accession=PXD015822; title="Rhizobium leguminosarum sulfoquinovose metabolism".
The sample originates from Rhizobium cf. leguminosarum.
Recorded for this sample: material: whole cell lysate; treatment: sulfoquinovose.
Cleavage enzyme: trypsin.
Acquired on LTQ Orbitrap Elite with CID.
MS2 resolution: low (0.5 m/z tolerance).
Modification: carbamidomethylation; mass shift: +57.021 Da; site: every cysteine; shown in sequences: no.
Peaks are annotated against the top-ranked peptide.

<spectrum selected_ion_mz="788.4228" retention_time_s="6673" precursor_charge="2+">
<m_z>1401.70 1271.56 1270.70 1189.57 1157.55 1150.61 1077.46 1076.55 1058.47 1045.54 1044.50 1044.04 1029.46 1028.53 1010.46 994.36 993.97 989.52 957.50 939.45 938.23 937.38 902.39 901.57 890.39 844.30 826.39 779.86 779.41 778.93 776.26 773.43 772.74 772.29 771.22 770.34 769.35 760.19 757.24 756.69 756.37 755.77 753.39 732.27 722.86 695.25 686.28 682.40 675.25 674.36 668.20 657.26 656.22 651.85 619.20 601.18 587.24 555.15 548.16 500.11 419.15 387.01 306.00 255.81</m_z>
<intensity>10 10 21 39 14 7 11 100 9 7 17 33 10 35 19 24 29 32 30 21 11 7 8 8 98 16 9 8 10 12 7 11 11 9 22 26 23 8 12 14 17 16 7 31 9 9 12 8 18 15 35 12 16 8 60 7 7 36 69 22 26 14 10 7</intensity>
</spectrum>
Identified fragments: 306.00 y2; 419.15 y3; 548.16 y4; 619.20 y5; 732.27 y6; 890.39 y8; 989.52 y9; 1076.55 y10; 1189.57 y11; 651.85 y12++; 387.01 b4; 500.11 b5; 587.24 b6; 686.28 b7; 844.30 b9; 957.50 b10; 1028.53 b11; 1157.55 b12; 1270.70 b13; 1401.70 b14; 601.18 y5-H2O; 1058.47 y10-H2O; 255.81 b3-H2O; 668.20 b7-H2O; 769.35 b8-H2O; 826.39 b9-H2O; 939.45 b10-H2O; 1010.46 b11-H2O; 779.41 prec-H2O++; 1029.46 b11 iso1; 1077.46 y10 iso1; 1271.56 b13 iso1
Peptide call: DSALISVTGLAELMR
How sure: almost certain
Other possibilities: nothing close
Modified residues: none
Chemical formula: C67H118N18O23S
Calculated mass: 1574.8338 Da
Precursor mass error: -1.7 ppm
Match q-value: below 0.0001
Order not shown by the fragments: D1-A3, T8-G9